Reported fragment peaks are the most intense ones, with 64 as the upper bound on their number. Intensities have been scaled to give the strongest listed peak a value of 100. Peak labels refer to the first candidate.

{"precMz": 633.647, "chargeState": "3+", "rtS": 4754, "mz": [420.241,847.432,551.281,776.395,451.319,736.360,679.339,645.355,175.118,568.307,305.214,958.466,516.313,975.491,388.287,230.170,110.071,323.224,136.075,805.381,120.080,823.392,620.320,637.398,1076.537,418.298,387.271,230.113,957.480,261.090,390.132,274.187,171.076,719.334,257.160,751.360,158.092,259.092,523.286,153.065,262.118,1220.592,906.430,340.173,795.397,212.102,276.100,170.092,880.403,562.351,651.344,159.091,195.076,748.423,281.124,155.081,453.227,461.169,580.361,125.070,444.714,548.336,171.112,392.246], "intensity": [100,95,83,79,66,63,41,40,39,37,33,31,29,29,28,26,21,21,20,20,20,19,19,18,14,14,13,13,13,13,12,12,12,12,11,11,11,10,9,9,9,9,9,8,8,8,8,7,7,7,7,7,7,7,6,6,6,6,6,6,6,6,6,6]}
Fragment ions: 175.118 (y1), 274.187 (y2), 387.271 (y3), 516.313 (y4), 645.355 (y5), 776.395 (y6), 847.432 (y7), 975.491 (y8), 1076.537 (y9), 1220.592 (y11), 420.241 (b1), 551.281 (b2), 679.339 (b3), 736.360 (b4), 823.392 (b5), 158.092 (y1-NH3), 257.160 (y2-NH3), 957.480 (y8-H2O), 958.466 (y8-NH3), 719.334 (b4-NH3), 805.381 (b5-H2O), 906.430 (b6-H2O), 392.246 (a1), 523.286 (a2), 651.344 (a3), 795.397 (a5), 212.102 (internal-TQ-H2O), 230.113 (internal-TQ), 259.092 (internal-EE), 261.090 (internal-ME), 390.132 (internal-MEE), 461.169 (internal-AMEE), 305.214 (tag ion)
What it could be:
1. (+304.21)-DMQGSTQAMEEIVR, probability 99%
Mods: a TMTpro tag on the N-terminus; Chemical formula: C71[13C]7H132N20[15N]2O28S2; Theoretical neutral mass: 1897.9198 Da; Intensity explained: 67%; Bond coverage: 13 of 13; Observed mass: 1897.919 Da

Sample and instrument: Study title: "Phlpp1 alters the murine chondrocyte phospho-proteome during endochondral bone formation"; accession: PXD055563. Source species: Mus musculus. Experimental condition: material: chondrocytes; extract: total protein (unenriched); fraction: 03. Proteins were subjected to digestion with trypsin. The experiment used Orbitrap Fusion Lumos as its mass spectrometer.